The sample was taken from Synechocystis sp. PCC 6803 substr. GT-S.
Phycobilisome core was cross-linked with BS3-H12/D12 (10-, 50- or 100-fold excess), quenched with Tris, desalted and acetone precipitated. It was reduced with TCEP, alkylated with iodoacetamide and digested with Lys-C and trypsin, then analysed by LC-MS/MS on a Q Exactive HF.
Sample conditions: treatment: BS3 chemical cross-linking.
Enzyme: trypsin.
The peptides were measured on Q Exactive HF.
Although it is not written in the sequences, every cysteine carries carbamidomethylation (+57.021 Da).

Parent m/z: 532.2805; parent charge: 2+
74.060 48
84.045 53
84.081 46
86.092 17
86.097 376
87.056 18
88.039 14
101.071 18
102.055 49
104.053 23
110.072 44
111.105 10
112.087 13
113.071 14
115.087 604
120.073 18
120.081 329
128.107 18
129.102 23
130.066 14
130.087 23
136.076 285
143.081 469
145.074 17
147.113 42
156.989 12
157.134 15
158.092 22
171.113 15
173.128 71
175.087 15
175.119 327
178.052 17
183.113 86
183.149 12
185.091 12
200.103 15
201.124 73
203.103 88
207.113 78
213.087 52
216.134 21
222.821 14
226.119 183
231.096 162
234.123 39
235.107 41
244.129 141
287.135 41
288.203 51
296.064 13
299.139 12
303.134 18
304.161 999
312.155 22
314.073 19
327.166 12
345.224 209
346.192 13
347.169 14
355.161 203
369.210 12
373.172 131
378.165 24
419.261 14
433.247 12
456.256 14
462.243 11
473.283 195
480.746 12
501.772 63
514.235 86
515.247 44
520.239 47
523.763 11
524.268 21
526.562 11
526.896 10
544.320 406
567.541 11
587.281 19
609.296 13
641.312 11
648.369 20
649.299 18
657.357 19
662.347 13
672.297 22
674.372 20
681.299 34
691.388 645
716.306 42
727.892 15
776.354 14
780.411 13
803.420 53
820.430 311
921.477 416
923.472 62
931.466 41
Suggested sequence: (+43.01)-VTEFAQGLR
Chance of being right: 90%
PTMs: carbamylation on the N-terminus
Elemental formula: C46H74N14O15
Calculated monoisotopic mass: 1062.5458 Da
Precursor mass error: +0.6 ppm
Matched intensity: 66%
Backbone bonds with an ion: 8 of 8
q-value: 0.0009
Protein: ATP synthase subunit alpha (atpA, P27179)
Residues: 454-462
Species: Synechocystis sp.
Order not fixed by the main ion series: none
Peak annotations:
- 74.060: immonium T
- 84.045: immonium E-H2O
- 86.097: immonium L/I
- 101.071: immonium Q
- 102.055: immonium E
- 112.087: immonium R-NH3
- 115.087: a1
- 120.081: immonium F
- 143.081: b1
- 158.092: y1-NH3
- 171.113: GL internal
- 175.119: y1
- 200.103: AQ internal
- 203.103: TE-CO internal
- 213.087: TE-H2O internal
- 216.134: a2
- 226.119: b2-H2O
- 231.096: TE internal
- 244.129: b2
- 288.203: y2
- 345.224: y3
- 347.169: FAQ internal
- 355.161: b3-H2O
- 373.172: b3
- 378.165: TEF internal
- 456.256: y4-NH3
- 473.283: y4
- 520.239: b4
- 523.763: parent-NH3^2+
- 544.320: y5
- 691.388: y6
- 776.354: b7
- 820.430: y7
- 921.477: y8